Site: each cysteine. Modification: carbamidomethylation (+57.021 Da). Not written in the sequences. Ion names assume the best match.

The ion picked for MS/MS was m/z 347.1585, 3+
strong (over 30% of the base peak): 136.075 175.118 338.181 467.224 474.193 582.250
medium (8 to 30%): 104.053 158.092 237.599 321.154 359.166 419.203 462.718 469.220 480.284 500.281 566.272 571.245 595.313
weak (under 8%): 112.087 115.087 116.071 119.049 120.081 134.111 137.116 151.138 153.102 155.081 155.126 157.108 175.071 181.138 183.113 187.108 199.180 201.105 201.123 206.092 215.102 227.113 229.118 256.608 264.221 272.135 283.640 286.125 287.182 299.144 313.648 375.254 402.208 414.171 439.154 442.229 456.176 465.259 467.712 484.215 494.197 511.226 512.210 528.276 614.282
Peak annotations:
| m/z | ion |
|---|---|
| 104.053 | imm M |
| 112.087 | imm R-NH3 |
| 136.075 | imm Y |
| 157.108 | y1-H2O |
| 158.092 | y1-NH3 |
| 175.071 | a2 |
| 175.118 | y1 |
| 237.599 | b4++ |
| 272.135 | internal-RD |
| 283.640 | y4++ |
| 286.125 | b5++ |
| 321.154 | y2-NH3 |
| 338.181 | y2 |
| 359.166 | b3 |
| 419.203 | y6++ |
| 456.176 | b4-H2O |
| 462.718 | y7++ |
| 469.220 | y3 |
| 474.193 | b4 |
| 566.272 | y4 |
| 571.245 | b5 |
Proposed sequence: DSRDPMYR
Reliability: high
Modifications: none | Mass error: -1.5 ppm | Cleavages seen: 7 of 7 | From protein: Nuclear receptor coactivator 5 (NCOA5, Q9HCD5) | Species: Homo sapiens | Observed mass: 1038.454 Da

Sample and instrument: Species sampled: Homo sapiens. Enzymatic digestion was performed using trypsin. The peptide ions were fragmented by HCD.